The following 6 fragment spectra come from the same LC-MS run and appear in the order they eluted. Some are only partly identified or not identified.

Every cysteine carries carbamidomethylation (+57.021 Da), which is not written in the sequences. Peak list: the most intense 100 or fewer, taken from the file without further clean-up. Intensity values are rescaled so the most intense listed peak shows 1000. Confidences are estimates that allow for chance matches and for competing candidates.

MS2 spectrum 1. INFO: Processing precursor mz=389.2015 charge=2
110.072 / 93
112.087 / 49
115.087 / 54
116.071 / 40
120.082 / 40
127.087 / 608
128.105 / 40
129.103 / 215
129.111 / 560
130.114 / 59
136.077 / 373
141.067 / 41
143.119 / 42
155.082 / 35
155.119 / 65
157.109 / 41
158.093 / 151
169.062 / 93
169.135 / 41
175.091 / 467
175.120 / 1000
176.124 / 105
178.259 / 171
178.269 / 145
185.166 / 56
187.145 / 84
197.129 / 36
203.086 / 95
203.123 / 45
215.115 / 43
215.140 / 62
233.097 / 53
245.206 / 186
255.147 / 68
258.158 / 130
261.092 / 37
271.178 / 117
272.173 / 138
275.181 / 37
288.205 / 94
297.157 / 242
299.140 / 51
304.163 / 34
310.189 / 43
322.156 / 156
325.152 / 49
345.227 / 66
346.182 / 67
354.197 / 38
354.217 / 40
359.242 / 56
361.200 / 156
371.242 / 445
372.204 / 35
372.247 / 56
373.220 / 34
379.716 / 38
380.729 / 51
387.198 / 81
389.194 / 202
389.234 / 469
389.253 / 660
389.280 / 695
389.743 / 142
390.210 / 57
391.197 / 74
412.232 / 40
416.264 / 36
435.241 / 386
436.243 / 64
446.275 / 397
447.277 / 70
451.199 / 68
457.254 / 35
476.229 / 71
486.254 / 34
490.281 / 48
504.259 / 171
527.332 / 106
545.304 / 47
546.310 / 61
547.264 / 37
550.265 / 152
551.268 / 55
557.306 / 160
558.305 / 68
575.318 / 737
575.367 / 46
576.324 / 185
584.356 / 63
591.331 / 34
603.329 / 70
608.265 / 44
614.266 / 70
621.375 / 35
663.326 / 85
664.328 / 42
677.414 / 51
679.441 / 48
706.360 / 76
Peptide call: AMESAIR
Certainty: probable
Other contenders: none
Modifications: none | Taxon: Rhizobium etli | Precursor neutral mass: 776.388 Da
Fragment assignments:
175.120	y1
575.318	y5
175.091	a2
446.275	y4
576.324	y5 isotope
557.306	y5-H2O
158.093	y1-NH3
271.178	y2-NH3
176.124	y1 isotope
203.086	b2
288.205	y2
706.360	y6
447.277	y4 isotope
558.305	y5-H2O isotope
359.242	y3
112.087	Imm-R-NH3
157.109	y1-H2O

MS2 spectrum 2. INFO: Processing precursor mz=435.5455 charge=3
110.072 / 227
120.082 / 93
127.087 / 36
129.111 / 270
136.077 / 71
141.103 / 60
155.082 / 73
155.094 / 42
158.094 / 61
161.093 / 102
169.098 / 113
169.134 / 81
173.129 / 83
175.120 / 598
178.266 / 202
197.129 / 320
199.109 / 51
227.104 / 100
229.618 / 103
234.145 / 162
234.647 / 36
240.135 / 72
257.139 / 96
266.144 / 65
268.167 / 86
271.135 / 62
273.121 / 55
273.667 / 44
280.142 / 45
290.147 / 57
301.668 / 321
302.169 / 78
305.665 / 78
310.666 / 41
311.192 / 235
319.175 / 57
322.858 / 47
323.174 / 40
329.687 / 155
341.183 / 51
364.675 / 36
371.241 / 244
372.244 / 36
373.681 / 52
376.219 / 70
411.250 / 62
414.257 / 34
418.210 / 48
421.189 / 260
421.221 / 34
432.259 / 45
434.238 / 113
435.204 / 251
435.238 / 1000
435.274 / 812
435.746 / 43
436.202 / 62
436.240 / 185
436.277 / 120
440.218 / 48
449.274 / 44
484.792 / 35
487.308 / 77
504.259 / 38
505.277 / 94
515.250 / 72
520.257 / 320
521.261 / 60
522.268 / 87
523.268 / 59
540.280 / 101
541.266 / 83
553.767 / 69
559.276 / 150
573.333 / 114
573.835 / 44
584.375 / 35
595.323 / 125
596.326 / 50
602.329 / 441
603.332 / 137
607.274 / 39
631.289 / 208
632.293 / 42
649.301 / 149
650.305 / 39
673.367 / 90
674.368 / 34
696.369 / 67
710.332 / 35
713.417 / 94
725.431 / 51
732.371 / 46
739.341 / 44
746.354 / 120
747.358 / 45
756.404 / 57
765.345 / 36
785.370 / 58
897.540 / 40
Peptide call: no peptide assigned
Precursor neutral mass: 1303.615 Da

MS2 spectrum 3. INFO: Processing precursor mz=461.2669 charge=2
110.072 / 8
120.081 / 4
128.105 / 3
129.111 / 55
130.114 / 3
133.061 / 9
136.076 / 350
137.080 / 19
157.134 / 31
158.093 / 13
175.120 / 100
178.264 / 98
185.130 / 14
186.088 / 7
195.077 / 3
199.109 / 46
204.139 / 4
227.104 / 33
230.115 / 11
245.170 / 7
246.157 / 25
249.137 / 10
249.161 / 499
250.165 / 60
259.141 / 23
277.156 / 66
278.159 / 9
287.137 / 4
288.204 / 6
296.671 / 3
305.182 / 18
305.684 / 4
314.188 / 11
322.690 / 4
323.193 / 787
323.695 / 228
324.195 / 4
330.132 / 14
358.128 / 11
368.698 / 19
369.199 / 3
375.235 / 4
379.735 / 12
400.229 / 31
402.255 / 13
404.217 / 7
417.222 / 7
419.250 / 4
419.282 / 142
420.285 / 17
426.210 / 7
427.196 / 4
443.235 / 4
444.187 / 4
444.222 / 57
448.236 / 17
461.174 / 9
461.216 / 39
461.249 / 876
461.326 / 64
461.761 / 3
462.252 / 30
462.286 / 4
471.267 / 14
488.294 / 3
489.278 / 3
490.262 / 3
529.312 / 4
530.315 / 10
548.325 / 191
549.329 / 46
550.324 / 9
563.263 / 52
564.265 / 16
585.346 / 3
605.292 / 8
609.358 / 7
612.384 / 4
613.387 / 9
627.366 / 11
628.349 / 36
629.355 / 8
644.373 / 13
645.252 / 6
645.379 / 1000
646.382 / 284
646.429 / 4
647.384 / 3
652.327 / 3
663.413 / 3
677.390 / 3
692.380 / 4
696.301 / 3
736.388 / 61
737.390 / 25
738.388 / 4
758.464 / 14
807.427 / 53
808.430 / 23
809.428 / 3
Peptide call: no confident match
Precursor neutral mass: 920.519 Da

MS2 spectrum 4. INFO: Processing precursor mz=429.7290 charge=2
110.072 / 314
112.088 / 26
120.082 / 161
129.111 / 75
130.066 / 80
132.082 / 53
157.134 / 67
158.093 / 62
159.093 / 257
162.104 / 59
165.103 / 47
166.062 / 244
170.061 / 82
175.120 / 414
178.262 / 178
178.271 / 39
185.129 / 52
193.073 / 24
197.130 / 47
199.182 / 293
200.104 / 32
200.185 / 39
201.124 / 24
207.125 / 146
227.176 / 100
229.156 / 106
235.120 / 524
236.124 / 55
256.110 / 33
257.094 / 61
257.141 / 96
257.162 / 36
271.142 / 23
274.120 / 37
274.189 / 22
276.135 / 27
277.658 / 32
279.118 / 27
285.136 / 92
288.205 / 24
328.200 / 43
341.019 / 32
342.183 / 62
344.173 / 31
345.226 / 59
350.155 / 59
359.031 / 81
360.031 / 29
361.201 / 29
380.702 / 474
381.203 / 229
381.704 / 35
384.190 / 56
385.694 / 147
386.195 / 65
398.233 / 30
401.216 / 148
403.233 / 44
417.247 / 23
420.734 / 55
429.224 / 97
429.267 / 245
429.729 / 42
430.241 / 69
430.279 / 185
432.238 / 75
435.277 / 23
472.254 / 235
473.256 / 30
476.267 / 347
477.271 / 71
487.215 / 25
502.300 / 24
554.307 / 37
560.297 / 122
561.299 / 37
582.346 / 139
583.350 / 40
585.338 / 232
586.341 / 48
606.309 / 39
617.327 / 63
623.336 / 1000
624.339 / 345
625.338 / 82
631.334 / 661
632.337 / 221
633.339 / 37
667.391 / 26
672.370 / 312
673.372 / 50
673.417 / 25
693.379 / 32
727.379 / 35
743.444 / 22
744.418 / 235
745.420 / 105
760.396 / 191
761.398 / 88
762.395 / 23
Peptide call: WSIAPER
Certainty: probable
Other contenders: none
Modifications: none | Taxon: Rhizobium etli | Precursor neutral mass: 857.443 Da
Fragment assignments:
175.120	y1
672.370	y6
159.093	Imm-W
472.254	y4
585.338	y5
401.216	y3
158.093	y1-NH3
384.190	y3-NH3
673.372	y6 isotope
586.341	y5 isotope
429.729	precursor++
274.120	b2
256.110	b2-H2O
473.256	y4 isotope
112.088	Imm-R-NH3

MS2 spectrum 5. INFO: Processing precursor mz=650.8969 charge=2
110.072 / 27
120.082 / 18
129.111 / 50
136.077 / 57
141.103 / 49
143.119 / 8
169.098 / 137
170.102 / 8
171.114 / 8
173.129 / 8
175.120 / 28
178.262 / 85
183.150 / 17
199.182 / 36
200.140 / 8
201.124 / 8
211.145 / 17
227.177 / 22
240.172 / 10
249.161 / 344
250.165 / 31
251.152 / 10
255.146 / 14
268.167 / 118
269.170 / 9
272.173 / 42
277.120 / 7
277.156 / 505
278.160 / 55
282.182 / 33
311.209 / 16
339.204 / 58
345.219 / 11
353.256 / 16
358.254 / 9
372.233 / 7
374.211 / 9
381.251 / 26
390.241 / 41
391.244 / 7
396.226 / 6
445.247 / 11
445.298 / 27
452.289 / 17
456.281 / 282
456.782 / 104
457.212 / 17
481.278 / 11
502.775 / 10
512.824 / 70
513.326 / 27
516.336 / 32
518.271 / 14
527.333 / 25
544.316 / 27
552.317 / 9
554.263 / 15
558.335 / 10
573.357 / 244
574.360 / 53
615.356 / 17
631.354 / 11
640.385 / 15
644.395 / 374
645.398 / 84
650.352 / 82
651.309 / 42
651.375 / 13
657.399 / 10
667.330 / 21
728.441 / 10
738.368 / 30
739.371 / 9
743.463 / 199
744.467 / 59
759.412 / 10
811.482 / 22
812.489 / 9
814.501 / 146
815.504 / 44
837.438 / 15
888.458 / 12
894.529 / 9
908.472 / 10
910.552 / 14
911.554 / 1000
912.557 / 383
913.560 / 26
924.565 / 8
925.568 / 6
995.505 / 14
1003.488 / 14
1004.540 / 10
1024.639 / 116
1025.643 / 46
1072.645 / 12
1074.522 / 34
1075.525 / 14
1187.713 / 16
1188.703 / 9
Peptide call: not identified
Precursor neutral mass: 1299.779 Da

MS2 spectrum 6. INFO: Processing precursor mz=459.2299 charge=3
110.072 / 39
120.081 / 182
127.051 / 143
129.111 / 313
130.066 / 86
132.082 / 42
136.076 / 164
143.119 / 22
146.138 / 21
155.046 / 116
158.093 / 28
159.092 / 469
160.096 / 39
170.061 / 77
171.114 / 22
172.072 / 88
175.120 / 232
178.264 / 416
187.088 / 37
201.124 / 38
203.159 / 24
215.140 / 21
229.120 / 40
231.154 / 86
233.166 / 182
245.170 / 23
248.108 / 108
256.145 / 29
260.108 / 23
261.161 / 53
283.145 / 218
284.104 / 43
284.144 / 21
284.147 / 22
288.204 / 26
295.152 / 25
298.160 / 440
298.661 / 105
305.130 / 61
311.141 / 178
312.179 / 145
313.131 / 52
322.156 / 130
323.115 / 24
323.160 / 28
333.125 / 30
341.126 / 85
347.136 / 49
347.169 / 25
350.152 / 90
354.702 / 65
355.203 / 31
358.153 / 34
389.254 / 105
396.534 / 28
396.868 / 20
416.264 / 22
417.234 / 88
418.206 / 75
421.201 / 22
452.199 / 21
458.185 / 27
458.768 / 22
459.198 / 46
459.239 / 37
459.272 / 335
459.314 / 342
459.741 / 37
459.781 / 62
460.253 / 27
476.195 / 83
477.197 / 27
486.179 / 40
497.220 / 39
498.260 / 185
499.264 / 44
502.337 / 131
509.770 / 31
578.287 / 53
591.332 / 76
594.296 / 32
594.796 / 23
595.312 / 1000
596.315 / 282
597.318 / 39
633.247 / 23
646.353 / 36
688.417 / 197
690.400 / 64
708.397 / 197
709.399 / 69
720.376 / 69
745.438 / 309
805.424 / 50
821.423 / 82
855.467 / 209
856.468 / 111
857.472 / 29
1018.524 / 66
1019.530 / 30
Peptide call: no confident match
Precursor neutral mass: 1374.668 Da

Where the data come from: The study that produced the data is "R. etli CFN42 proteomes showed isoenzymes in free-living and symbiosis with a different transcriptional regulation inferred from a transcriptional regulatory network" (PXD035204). The sample was obtained from Rhizobium etli CFN 42. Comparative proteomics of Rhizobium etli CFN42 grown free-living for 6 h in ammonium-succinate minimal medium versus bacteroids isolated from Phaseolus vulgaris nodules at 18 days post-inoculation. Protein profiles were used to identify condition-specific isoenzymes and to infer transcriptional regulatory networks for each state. Conditions of this sample: strain: CFN42; material: bacteroids from root nodules; setting: symbiosis with Phaseolus vulgaris; time: 18 days post-inoculation. Peptides were generated by digestion with trypsin. Mass spectrometer LTQ, fragmentation HCD.